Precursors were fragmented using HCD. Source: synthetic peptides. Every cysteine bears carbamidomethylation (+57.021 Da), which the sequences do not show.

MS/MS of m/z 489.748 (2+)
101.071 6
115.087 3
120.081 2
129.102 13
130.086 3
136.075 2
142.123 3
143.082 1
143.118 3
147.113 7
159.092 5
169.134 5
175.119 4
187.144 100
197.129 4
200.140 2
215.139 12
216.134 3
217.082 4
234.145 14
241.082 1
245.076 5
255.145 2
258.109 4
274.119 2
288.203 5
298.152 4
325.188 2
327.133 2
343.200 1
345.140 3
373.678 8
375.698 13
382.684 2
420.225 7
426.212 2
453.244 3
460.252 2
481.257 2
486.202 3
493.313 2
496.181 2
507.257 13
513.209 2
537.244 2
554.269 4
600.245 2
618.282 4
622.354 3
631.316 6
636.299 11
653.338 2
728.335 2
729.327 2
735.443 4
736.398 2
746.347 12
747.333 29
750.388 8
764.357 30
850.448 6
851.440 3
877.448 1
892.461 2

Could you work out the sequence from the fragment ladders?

The precursor has m/z 489.748 and charge 2+, which gives a neutral mass of 977.481 Da.

With water plus a proton (19.018) as the starting point, the y ladder from the C-terminus reads:
y1 147.113: +128.095 = K
y2 234.145: +87.032 = S
y3 420.225: +186.080 = W
y4 507.257: +87.032 = S
y5 636.299: +129.042 = E
y6 764.357: +128.058 = Q
y7 877.448: +113.091 = L/I
Difference between MH+ and the last y ion: 101.04 = T

For the b series, read from the N-terminus and start from a proton (1.007):
b2 215.139: +214.132 = possibly L/I + T
b3 343.200: +128.061 = Q

The peptide TIQESWSK is the match, with a theoretical mass of 977.482 Da. Telling L from I takes more than these masses.

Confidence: confident, 99%
Ions assigned:
m/z 101.071: imm. Q
m/z 129.102: y1-H2O
m/z 130.086: y1-NH3
m/z 147.113: y1
m/z 159.092: imm. W
m/z 187.144: a2
m/z 197.129: b2-H2O
m/z 215.139: b2
m/z 216.134: y2-H2O
m/z 217.082: internal ES
m/z 234.145: y2
m/z 258.109: internal QE
m/z 274.119: internal SW
m/z 325.188: b3-H2O
m/z 327.133: internal QES-H2O
m/z 343.200: b3
m/z 345.140: internal QES
m/z 373.678: y6-H2O(2+)
m/z 382.684: y6(2+)
m/z 420.225: y3
m/z 507.257: y4
m/z 636.299: y5
m/z 746.347: y6-H2O
m/z 747.333: y6-NH3
m/z 764.357: y6
m/z 877.448: y7